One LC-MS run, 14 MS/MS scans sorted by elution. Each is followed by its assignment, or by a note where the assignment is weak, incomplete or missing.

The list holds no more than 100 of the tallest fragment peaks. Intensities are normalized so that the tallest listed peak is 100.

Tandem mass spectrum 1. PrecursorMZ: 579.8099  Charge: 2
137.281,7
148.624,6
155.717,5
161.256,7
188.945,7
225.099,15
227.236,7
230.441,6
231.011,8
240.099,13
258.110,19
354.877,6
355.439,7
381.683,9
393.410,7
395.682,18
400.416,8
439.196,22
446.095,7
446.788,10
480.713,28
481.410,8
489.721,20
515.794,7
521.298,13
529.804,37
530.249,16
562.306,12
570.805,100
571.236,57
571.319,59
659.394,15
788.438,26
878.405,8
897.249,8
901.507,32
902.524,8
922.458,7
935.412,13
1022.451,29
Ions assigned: 570.805 precursor-18^2+, 901.507 y6, 788.438 y5, 258.110 b2, 659.394 y4, 240.099 b2-18
Shortlist: {"EQLEK[Succinyl]QRK": "low, 55%", "EQLEKQRK[Succinyl]": "very low, 30%"}
The site of the modification is ambiguous.
Measured neutral mass: 1157.605 Da

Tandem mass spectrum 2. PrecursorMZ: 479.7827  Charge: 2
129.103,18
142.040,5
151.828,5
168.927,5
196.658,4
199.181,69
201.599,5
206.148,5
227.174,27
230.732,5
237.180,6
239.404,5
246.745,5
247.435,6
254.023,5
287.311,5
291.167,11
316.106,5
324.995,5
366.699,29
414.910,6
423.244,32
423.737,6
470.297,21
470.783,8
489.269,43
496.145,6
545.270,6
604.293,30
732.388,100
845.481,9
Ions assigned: 732.388 y7, 199.181 a2, 489.269 y5, 423.244 y8^2+, 604.293 y6, 366.699 y7^2+, 227.174 b2, 470.297 b4, 129.103 y1-18, 291.167 y3, 845.481 y8, 470.783 precursor-18^2+
Shortlist: {"LIKDPTSGK": "high, 99%"}
Modified residues: none
Elemental formula: C42H75N11O14
Measured neutral mass: 957.551 Da

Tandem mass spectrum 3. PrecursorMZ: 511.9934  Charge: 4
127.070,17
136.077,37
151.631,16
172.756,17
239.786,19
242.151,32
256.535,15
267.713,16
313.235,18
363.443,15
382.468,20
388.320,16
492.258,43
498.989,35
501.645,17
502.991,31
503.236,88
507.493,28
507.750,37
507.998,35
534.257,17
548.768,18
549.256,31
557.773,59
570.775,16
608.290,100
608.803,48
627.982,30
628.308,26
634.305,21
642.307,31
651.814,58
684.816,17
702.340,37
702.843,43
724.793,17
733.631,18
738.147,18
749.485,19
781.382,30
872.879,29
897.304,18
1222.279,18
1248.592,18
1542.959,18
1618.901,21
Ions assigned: 557.773 y8^2+, 651.814 y10^2+, 492.258 y4, 702.843 y11^2+ iso1, 702.340 y11^2+, 136.077 immonium Y, 549.256 y8-17^2+, 642.307 b5, 507.493 precursor-18^4+, 548.768 y8-18^2+
Shortlist: {"YNHVQTSTQK[Succinyl]EHPGYR": "fairly high, 90%"}
Modified residues: succinylation on K10
Elemental formula: C88H129N27O30
Measured neutral mass: 2043.944 Da

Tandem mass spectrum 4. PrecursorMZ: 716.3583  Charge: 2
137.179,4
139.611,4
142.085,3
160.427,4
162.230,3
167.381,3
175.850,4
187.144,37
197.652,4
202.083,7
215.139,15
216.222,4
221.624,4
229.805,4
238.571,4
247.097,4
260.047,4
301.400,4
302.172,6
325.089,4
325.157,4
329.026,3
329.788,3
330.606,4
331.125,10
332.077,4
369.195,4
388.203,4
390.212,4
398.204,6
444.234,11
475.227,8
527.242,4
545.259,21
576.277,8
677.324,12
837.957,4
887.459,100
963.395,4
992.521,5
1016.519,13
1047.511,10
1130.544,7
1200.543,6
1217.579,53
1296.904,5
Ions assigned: 887.459 y8, 1217.579 y11, 187.144 a2, 545.259 b5, 215.139 b2, 677.324 y6, 444.234 y8^2+, 331.125 internal SNE, 475.227 y4, 576.277 y5, 1130.544 y10, 202.083 internal SN, 398.204 b4-18, 302.172 b3, 1200.543 y11-17
Shortlist: {"TISNEPLTTGNER": "high, 99%"}
Modified residues: none
Elemental formula: C58H98N18O24
Measured neutral mass: 1430.702 Da

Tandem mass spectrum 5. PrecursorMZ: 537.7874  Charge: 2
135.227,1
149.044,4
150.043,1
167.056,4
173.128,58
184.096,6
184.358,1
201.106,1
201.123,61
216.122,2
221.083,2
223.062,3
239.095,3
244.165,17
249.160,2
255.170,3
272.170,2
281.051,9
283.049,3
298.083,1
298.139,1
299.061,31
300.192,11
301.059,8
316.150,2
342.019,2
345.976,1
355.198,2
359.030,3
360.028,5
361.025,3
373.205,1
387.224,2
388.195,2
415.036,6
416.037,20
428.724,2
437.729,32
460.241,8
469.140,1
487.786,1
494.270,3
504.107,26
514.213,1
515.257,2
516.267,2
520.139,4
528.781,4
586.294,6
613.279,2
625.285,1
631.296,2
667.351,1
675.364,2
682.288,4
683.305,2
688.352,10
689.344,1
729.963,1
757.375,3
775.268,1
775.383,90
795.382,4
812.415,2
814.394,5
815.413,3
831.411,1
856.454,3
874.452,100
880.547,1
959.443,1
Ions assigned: 874.452 y7, 775.383 y6, 201.123 b2, 173.128 a2, 437.729 y7^2+, 244.165 y2, 300.192 b3, 688.352 y5, 460.241 y4, 528.781 precursor-18^2+, 494.270 y8^2+, 757.375 y6-18, 388.195 y6^2+, 387.224 b4, 428.724 y7-18^2+, 355.198 y3-18, 316.150 internal SK[Succinyl], 373.205 y3, 831.411 b7, 298.139 internal SK[Succinyl]-18
Shortlist: {"SLVSK[Succinyl]SEPK": "high, 99%"}
Modified residues: succinylation on K5
Elemental formula: C46H79N11O18
Measured neutral mass: 1073.560 Da

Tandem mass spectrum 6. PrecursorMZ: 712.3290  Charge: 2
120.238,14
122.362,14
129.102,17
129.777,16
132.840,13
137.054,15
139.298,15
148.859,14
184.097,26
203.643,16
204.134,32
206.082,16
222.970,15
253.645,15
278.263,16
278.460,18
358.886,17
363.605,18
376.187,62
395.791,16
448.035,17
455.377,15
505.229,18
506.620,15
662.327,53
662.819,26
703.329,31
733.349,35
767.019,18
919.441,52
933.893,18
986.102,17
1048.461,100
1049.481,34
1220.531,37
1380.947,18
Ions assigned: 1048.461 b7, 376.187 b2, 919.441 y8, 1220.531 b9, 733.349 y7, 204.134 y2, 703.329 precursor-18^2+, 505.229 b3, 129.102 y1-18
Shortlist: {"FK[Succinyl]EWNDKGDGK": "high, 99%"}
Modified residues: succinylation on K2
Elemental formula: C63H90N16O22
Measured neutral mass: 1422.643 Da

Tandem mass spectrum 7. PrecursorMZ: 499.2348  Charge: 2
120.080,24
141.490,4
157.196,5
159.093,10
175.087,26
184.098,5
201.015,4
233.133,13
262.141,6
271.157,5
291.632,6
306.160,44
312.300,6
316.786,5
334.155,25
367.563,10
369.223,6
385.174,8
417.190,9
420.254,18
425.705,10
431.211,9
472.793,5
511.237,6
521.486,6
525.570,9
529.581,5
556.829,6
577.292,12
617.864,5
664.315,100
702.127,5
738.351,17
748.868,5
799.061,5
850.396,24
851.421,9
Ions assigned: 664.315 y5, 306.160 a2, 334.155 b2, 120.080 immonium F, 850.396 y6, 577.292 y4, 159.093 immonium W, 425.705 y6^2+, 417.190 y6-17^2+, 262.141 y2
Shortlist: {"FWSSK[Succinyl]KD": "fairly high, 90%", "FWSSKK[Succinyl]D": "very low, 5%"}
The site of the modification is ambiguous.
Modified residues: succinylation on K5
Elemental formula: C46H64N10O15
Measured neutral mass: 996.455 Da

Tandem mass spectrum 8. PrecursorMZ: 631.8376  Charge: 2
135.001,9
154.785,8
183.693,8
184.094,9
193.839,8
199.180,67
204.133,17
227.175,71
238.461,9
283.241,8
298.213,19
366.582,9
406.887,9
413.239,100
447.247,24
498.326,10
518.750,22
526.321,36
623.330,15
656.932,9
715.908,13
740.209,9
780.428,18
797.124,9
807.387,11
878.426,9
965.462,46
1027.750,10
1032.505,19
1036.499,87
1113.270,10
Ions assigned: 1036.499 y9, 227.175 b2, 199.180 a2, 965.462 y8, 518.750 y9^2+, 298.213 b3, 204.133 y2, 623.330 precursor-17^2+, 807.387 y6, 878.426 y7
Shortlist: {"LLASAM[Oxidation]EK[Succinyl]VGK": "fairly high, 95%"}
Modified residues: oxidation on M6 and succinylation on K8
Elemental formula: C54H95N13O19S
Measured neutral mass: 1261.661 Da

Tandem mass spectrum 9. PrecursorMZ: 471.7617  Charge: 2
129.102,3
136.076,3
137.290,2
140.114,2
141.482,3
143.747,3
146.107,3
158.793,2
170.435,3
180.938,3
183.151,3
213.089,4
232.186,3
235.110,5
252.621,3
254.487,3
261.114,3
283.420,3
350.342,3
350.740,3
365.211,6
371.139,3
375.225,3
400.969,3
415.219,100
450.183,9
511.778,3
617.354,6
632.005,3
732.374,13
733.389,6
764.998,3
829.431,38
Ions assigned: 415.219 y6^2+, 829.431 y6, 732.374 y5, 617.354 y4, 213.089 internal PD, 129.102 y1-18, 183.151 a2, 375.225 y2
Shortlist: {"IPDLEK[Succinyl]K": "fairly high, 85%", "IPDLEKK[Succinyl]": "very low, 10%"}
The site of the modification is ambiguous.
Modified residues: succinylation on K6
Elemental formula: C42H71N9O15
Measured neutral mass: 941.509 Da

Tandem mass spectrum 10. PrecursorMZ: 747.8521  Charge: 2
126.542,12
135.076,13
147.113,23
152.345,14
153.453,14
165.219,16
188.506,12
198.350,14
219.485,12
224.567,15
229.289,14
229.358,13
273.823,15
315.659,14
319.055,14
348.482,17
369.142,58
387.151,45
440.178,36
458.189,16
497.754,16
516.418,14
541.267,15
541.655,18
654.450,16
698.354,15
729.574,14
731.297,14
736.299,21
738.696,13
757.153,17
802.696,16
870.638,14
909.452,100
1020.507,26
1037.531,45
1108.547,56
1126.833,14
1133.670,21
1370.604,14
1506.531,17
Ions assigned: 909.452 y6, 369.142 b3-18, 1108.547 y8, 1037.531 y7, 387.151 b3, 440.178 b4-18, 1020.507 y7-17, 147.113 y1, 458.189 b4, 731.297 b6-18
Shortlist: {"EEQAQYEEK[Succinyl]LK": "low, 60%", "EEQAQYEEKLK[Succinyl]": "very low, 30%"}
The site of the modification is ambiguous.
Measured neutral mass: 1493.690 Da

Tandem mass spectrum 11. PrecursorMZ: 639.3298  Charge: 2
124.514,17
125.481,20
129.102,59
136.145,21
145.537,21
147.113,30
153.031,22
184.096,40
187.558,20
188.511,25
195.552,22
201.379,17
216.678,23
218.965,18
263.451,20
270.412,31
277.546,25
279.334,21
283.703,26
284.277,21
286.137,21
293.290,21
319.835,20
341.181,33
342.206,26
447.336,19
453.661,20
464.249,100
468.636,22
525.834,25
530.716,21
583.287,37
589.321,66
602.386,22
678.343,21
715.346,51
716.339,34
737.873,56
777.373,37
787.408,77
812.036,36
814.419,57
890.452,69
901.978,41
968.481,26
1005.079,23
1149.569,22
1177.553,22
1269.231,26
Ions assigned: 464.249 y4, 129.102 y1-18, 715.346 b5, 583.287 b4-17, 147.113 y1, 968.481 b8, 678.343 y6, 286.137 b2
Shortlist: {"K[Succinyl]GKWDVPGYK": "low, 50%", "KGK[Succinyl]WDVPGYK": "low, 45%"}
The site of the modification is ambiguous.
Measured neutral mass: 1276.645 Da

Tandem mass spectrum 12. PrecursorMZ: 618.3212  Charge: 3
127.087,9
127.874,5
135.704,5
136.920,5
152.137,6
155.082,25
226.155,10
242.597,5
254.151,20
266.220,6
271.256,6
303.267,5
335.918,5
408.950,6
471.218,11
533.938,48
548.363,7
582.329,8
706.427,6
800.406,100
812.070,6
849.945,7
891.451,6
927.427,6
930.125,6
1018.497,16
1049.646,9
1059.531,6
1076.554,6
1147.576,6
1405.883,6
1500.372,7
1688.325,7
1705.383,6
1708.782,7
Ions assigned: 800.406 y12^2+, 533.938 y12^3+, 155.082 b2, 254.151 b3, 1018.497 y7, 226.155 a3, 127.087 a2, 582.329 internal PENLK, 849.945 y13^2+
Shortlist: {"GPVPENLKPLM[Oxidation]EEK[Succinyl]R": "low, 60%", "something else": "low, 40%"}
Measured neutral mass: 1851.942 Da

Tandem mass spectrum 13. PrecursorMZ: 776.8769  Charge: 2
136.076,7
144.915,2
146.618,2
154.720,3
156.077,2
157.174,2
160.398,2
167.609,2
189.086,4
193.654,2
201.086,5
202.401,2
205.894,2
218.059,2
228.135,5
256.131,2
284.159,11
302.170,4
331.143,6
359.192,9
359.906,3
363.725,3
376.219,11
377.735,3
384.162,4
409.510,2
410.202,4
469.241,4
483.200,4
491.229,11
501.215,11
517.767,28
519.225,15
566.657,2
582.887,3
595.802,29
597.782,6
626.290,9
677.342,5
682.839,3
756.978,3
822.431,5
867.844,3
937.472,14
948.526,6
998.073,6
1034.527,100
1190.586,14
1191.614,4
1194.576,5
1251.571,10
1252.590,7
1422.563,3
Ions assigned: 1034.527 y11, 517.767 y11^2+, 519.225 b5, 937.472 y10, 284.159 b3-18, 491.229 a5, 501.215 b5-18, 1251.571 y13, 626.290 y7, 359.192 b4, 597.782 y12^2+, 331.143 internal LGC[Carbamidomethyl], 228.135 internal IGG, 384.162 y5, 189.086 b2, 302.170 b3, 469.241 y10^2+, 682.839 y14^2+, 218.059 internal GC[Carbamidomethyl], 156.077 y1
Shortlist: {"STLGC[Carbamidomethyl]PPTIEIGGGGH": "high, 99%"}
Modified residues: carbamidomethylation on C5
Elemental formula: C65H105N19O23S
Measured neutral mass: 1551.739 Da

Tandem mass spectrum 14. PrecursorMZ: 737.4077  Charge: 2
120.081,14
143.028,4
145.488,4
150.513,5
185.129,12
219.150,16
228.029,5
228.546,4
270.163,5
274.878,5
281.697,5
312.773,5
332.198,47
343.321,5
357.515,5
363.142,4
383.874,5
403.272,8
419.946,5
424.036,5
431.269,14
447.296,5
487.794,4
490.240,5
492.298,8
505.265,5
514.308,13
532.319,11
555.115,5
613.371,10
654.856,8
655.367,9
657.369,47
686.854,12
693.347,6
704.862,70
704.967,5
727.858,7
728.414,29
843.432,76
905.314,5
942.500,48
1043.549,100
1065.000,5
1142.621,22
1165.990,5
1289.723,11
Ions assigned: 1043.549 y10, 843.432 y8, 942.500 y9, 332.198 b3, 657.369 y6, 728.414 y7, 1142.621 y11, 431.269 b4, 120.081 immonium F, 514.308 b5-18, 185.129 b2, 532.319 b5, 613.371 b6-18, 403.272 a4
Shortlist: {"ALFVTVDAPSLGQR": "high, 99%"}
Modified residues: none
Elemental formula: C66H108N18O20
Measured neutral mass: 1472.801 Da

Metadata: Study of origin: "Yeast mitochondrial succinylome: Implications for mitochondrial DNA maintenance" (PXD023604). Sample source (organism): Saccharomyces cerevisiae. The study maps lysine succinylation of proteins in purified mitochondria of Saccharomyces cerevisiae. Mitoplasts from wild type and an LSC1 deletion strain (succinyl-CoA ligase subunit) were analysed in biological triplicates, with anti-succinyllysine enrichment and a protein background aliquot. Proteins were cut into peptides with trypsin. Mass spectrometer LTQ Orbitrap Elite, fragmentation HCD.